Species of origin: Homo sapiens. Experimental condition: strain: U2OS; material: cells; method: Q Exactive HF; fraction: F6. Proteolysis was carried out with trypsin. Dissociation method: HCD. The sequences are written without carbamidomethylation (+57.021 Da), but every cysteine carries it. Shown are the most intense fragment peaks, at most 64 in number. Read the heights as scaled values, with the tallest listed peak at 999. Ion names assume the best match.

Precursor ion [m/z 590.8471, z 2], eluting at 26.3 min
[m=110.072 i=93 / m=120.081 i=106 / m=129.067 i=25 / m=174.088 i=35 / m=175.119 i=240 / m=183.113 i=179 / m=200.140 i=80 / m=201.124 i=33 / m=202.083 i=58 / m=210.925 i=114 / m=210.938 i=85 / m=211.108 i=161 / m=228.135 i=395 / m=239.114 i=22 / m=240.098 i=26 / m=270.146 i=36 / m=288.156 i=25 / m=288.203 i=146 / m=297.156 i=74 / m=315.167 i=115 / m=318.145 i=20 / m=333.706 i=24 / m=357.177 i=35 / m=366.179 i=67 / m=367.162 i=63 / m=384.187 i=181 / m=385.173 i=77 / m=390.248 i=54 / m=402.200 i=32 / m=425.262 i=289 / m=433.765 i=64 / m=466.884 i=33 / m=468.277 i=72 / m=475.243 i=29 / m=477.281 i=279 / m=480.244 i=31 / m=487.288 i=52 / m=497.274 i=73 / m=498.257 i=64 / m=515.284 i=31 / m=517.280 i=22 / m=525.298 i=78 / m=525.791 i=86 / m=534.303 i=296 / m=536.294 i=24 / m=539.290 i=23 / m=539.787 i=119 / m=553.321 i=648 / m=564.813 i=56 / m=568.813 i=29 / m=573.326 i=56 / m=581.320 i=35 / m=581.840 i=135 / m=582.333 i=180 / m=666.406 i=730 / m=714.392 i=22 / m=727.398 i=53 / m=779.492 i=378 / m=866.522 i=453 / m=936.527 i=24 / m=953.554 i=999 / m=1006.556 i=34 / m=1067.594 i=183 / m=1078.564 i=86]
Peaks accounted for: 953.55 (y8+), 666.41 (y5+), 553.32 (y4+), 866.52 (y7+), 228.14 (b2+), 779.49 (y6+), 534.30 (y9++), 425.26 (y3+), 477.28 (y8++), 175.12 (y1+), 1067.59 (y9+), 384.19 (b4-H2O+), 582.33 (p-NH3++), 183.11 (int. SL-H2O), 211.11 (b2-NH3+), 288.20 (y2+), 581.84 (p-H2O++), 315.17 (b3+), 110.07 (H immonium), 525.79 (y9-NH3++), 200.14 (a2+), 525.30 (y9-H2O++), 385.17 (b4-NH3+), 297.16 (b3-H2O+), 497.27 (b5-H2O+), 468.28 (y8-H2O++), 433.77 (y7++), 498.26 (b5-NH3+), 202.08 (int. NS), 390.25 (y6++), 487.29 (a5+), 270.15 (int. SSL-H2O), 174.09 (int. NS-CO), 201.12 (int. SL), 402.20 (b4+), 515.28 (b5+), 288.16 (int. SSL), 936.53 (y8-NH3+), 536.29 (y4-NH3+), 333.71 (y5++)
Peptide matches:
  LNSSLIQHLR (99%)
PTMs: none
Monoisotopic mass: 1179.6724 Da
Precursor error: +6.1 ppm
Stretches of unproven order: none